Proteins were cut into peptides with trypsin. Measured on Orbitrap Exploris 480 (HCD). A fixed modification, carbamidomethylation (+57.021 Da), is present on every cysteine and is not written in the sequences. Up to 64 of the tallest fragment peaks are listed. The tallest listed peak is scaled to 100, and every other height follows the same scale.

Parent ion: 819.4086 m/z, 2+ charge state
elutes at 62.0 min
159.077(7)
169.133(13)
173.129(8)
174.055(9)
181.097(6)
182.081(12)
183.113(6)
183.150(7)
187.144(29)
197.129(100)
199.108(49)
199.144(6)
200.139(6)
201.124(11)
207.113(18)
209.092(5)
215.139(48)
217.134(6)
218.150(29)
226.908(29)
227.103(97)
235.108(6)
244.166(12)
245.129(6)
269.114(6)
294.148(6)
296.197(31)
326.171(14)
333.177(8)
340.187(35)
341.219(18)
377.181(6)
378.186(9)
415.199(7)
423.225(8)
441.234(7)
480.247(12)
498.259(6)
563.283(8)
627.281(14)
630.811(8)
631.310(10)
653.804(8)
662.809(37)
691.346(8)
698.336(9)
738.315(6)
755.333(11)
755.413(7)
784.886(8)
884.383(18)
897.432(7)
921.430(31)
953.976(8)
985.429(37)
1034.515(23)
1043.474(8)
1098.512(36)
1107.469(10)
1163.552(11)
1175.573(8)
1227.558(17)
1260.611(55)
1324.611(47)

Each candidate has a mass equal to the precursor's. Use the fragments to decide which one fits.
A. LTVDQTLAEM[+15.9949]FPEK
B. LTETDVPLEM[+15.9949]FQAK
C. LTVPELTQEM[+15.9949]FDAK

LTVPELTQEM[+15.9949]FDAK, option C. For the b and y ions, the match counts are 3 for A, 2 for B and 11 for C.

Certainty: 0.99
Peak identities:
187.144	a2
197.129	b2-H2O
199.108	int(PE-CO)
200.139	y2-H2O
201.124	y2-NH3
209.092	int(PE-H2O)
215.139	b2
218.150	y2
227.103	int(PE)
296.197	b3-H2O
326.171	int(VPE)
333.177	y3
340.187	int(PEL)
441.234	int(PELT)
480.247	y4
563.283	y5-CH4SO
627.281	y5
630.811	y11-CH4SO++
631.310	y11-CH4SO++ isotope
653.804	y11-H2O++
662.809	y11++
698.336	int(PELTQE)
738.315	y6-H2O
884.383	y7
921.430	y8-CH4SO
985.429	y8
1034.515	y9-CH4SO
1098.512	y9
1163.552	y10-CH4SO
1227.558	y10
1260.611	y11-CH4SO
1324.611	y11